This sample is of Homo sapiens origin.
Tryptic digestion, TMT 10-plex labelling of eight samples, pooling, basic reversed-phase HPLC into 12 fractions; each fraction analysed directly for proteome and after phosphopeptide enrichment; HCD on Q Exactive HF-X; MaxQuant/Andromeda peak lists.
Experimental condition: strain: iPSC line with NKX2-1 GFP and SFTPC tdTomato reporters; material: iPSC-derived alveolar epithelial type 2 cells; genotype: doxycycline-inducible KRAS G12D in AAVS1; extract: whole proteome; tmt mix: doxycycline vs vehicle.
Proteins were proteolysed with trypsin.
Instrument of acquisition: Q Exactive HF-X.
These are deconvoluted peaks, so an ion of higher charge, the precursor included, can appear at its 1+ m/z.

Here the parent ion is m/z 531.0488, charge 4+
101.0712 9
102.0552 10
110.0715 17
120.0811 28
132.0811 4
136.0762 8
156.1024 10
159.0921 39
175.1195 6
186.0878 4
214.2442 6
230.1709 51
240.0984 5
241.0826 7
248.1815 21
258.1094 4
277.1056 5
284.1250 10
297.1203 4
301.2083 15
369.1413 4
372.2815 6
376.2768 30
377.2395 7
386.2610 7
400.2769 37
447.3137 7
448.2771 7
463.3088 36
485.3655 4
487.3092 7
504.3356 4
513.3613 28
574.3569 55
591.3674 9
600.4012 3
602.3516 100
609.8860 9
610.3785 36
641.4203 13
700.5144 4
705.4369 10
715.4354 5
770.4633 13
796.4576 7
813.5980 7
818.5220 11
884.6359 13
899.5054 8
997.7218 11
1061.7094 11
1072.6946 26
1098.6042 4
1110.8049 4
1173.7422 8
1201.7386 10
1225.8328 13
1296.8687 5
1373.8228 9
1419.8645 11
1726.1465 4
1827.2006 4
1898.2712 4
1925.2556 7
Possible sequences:
1) (tmt)-AVLQEEQANLWFSK(tmt) (prob. 0.99)
Modifications: a TMT 6/10/11-plex tag on the N-terminus and a TMT 6/10/11-plex tag on K14 | Molecular formula: C92[13C]8H155N21[15N]2O27 | Monoisotopic mass: 2120.1672 Da | Error: -0.5 ppm | Intensity explained: 42% | Bond coverage: 11 of 13 | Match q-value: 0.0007 | Protein: pre-rRNA 2'-O-ribose RNA methyltransferase FTSJ3 (FTSJ3, Q8IY81) | Position in protein: 519-532 | Organism: Homo sapiens | Observed mass: 2120.166 Da
Annotated peaks:
376.2768,y1
463.3088,y2
610.3785,y3
796.4576,y4
301.2083,b1
400.2769,b2
513.3613,b3
641.4203,b4
770.4633,b5
899.5054,b6
1098.6042,b8
372.2815,a2
485.3655,a3
101.0712,imm. Q
102.0552,imm. E
120.0811,imm. F
159.0921,imm. W
230.1709,tag ion